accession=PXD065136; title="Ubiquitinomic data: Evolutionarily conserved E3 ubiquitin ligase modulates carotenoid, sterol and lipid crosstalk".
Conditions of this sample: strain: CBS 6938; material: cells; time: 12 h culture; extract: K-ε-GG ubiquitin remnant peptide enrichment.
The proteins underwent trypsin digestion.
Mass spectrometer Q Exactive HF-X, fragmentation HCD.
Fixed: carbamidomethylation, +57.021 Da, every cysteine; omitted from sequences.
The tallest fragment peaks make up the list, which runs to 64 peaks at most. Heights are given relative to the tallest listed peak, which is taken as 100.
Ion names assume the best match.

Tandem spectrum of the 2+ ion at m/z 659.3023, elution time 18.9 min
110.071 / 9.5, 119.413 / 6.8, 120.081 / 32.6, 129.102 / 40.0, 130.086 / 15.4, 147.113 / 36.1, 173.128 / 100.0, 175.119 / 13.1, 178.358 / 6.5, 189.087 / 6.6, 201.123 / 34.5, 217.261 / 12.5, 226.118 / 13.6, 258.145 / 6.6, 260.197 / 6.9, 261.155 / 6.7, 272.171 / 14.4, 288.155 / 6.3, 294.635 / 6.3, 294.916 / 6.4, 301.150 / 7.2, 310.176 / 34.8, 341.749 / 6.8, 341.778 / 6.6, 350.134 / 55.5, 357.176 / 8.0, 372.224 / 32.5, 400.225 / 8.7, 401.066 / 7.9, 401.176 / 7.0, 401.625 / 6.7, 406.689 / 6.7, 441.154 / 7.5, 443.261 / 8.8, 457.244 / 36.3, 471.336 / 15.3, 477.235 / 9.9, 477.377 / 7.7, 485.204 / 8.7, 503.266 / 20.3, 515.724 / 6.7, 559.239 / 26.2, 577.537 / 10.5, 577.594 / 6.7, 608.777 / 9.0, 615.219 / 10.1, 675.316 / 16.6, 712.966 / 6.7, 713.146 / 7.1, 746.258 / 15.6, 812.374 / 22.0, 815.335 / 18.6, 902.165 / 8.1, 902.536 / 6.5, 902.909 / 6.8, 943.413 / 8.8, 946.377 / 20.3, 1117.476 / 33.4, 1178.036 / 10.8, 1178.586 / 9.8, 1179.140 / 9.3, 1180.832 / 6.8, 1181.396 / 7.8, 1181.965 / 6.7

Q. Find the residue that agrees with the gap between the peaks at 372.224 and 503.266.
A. The peaks are 131.042 apart, matching methionine (M) with residue mass 131.040.

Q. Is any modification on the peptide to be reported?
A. No modification to report.

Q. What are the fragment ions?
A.
- 147.113: y1 +K
- 372.224: y3 +PQ
- 503.266: y4 +M
- 675.316: y6 +GD
- 812.374: y7 +H
- 406.689: y7^2
- 943.413: y8 +M
- 515.724: y9^2 +S
- 1117.476: y10 +S
- 559.239: y10^2
- 608.777: y11^2 +V
- 201.123: b2 +TV
- 288.155: b3 +S
- 815.335: b8
- 946.377: b9 +M
- 129.102: y1-H2O
- 130.086: y1-NH3
- 258.145: y2-NH3
- 357.176: b4-H2O
- 173.128: a2
- 226.118: int PQ
- 441.154: int MHGD
- 110.071: immonium H

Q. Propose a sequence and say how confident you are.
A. TVSSMHGDMPQK (99%)

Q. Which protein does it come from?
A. RNA helicase (A0A0F7SRP4), residues 288 to 299.

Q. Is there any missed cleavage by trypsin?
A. None were missed.